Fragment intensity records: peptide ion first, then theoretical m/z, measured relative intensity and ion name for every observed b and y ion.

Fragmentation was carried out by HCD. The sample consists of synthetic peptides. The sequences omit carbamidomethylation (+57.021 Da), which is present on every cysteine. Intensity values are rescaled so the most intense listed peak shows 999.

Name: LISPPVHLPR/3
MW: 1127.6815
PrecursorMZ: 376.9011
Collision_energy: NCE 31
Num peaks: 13
175.119 290 y1
227.175 100 b2
261.661 150 y4++
272.172 130 y2
311.195 40 y5++
359.722 310 y6++
385.256 120 y3
408.248 789 y7++
451.764 140 y8++
522.315 290 y4
621.383 160 y5
718.436 999 y6
815.489 50 y7

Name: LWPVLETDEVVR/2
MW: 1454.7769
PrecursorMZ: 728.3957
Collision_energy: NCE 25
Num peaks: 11
300.171 190 b2
397.223 10 b3
502.298 10 y4
578.814 999 y10++
617.325 10 y5
671.854 40 y11++
718.373 40 y6
847.416 70 y7
960.500 140 y8
1059.568 30 y9
1156.621 370 y10

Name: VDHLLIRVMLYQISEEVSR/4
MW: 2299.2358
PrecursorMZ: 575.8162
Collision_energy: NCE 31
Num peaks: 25
175.119 70 y1
262.151 140 y2
352.162 120 b3
353.672 40 y6++
361.219 210 y3
424.261 20 b7++
465.246 110 b4
473.795 90 b8++
490.262 400 y4
539.315 270 b9++
561.320 30 b14+++
578.330 70 b5
595.858 709 b10++
619.305 450 y5
677.389 440 b11++
691.414 40 b6
706.337 999 y6
741.419 380 b12++
797.961 20 b13++
819.421 250 y7
847.515 20 b7
946.583 20 b8
1077.624 50 b9
1190.708 90 b10
1353.771 60 b11

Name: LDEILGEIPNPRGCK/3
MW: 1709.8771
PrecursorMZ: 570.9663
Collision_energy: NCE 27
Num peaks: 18
229.118 280 b2
358.161 500 b3
414.711 340 y7++
471.245 390 b4
535.774 60 y9++
564.285 969 y10++
584.329 40 b5
617.319 50 y5
620.827 999 y11++
677.369 260 y12++
731.362 30 y6
741.890 340 y13++
770.393 20 b7
799.404 230 y14++
828.414 519 y7
941.499 40 y8
1127.563 40 y10
1240.647 20 y11

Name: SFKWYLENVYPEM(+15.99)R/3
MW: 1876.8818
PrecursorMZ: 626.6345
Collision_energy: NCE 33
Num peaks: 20
175.119 60 y1
235.108 50 b2
274.628 230 y4++
322.154 140 y2
356.160 90 y5++
363.203 40 b3
413.218 20 b6++
451.197 50 y3
477.740 20 b7++
534.761 30 b8++
548.250 999 y4
584.295 20 b9++
711.313 440 y5
714.353 20 b11++
810.381 60 y6
825.429 100 b6
924.424 50 y7
954.472 80 b7
1068.515 110 b8
1167.583 50 b9

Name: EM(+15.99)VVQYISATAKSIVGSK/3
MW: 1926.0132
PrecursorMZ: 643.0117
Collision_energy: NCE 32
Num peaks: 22
147.113 333 y1
277.085 379 b2
291.166 184 y3
376.154 207 b3
390.235 161 y4
445.769 115 y9++
475.222 46 b4
481.287 46 y10++
524.803 459 y11++
581.346 390 y12++
590.351 218 y6
662.877 941 y13++
726.906 999 y14++
766.344 46 b6
776.441 930 y15++
789.483 218 y8
825.975 723 y16++
890.531 264 y9
961.568 161 y10
1048.600 781 y11
1161.684 253 y12
1324.747 195 y13

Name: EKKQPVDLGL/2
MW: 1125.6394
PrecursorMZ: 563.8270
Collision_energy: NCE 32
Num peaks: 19
132.102 430 y1
189.123 999 y2
258.145 40 b2
302.207 280 y3
355.713 40 b6++
386.240 100 b3
413.227 250 b7++
417.234 110 y4
469.769 130 b8++
498.280 170 b9++
499.306 120 y9++
514.298 629 b4
613.356 659 y6
710.420 230 b6
741.414 50 y7
825.446 380 b7
869.509 320 y8
938.531 190 b8
995.552 170 b9

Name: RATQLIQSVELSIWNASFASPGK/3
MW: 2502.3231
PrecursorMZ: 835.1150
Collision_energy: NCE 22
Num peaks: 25
301.187 833 y3
388.219 500 y4
459.256 83 y5
499.293 83 b9++
563.814 416 b10++
606.325 83 y6
620.356 250 b11++
663.872 250 b12++
683.420 83 b6
693.357 166 y7
764.394 166 y8
811.478 83 b7
813.454 166 b14++
870.476 83 b15++
878.437 500 y9
905.994 250 b16++
997.579 166 b9
1058.563 166 b19++
1064.516 999 y10
1102.079 250 b20++
1126.621 166 b10
1177.600 166 y11
1239.706 83 b11
1264.632 250 y12
1439.822 83 b13

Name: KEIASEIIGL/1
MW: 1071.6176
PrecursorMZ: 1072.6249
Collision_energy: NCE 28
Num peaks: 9
258.145 30 b2
302.207 20 y3
371.229 60 b3
442.266 90 b4
529.298 70 b5
658.341 400 b6
771.425 919 b7
884.509 999 b8
941.530 210 b9

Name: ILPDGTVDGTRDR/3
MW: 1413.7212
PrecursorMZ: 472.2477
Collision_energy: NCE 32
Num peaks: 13
175.119 150 y1
227.175 110 b2
290.146 20 y2
302.662 360 y5++
360.175 20 y6++
409.709 40 y7++
460.233 30 y8++
488.744 909 y9++
546.257 619 y10++
594.784 999 y11++
604.316 80 y5
651.326 30 y12++
719.343 20 y6

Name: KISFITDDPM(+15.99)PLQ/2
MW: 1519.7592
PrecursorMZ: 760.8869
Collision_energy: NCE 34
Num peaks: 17
147.076 999 y1
242.186 130 b2
260.160 190 y2
329.218 100 b3
357.213 769 y3
460.740 110 b8++
476.287 130 b4
504.249 40 y4
509.266 519 b9++
582.784 160 b10++
589.371 360 b5
601.301 90 y5
690.419 130 b6
805.445 230 b7
920.472 999 b8
1017.525 80 b9
1164.561 869 b10

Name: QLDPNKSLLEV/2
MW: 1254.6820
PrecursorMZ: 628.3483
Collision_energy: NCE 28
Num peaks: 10
118.086 599 y1
242.150 599 b2
247.129 599 y2
357.177 466 b3
450.263 200 y8++
896.484 599 b8
899.520 999 y8
1009.568 400 b9
1014.547 733 y9
1138.610 200 b10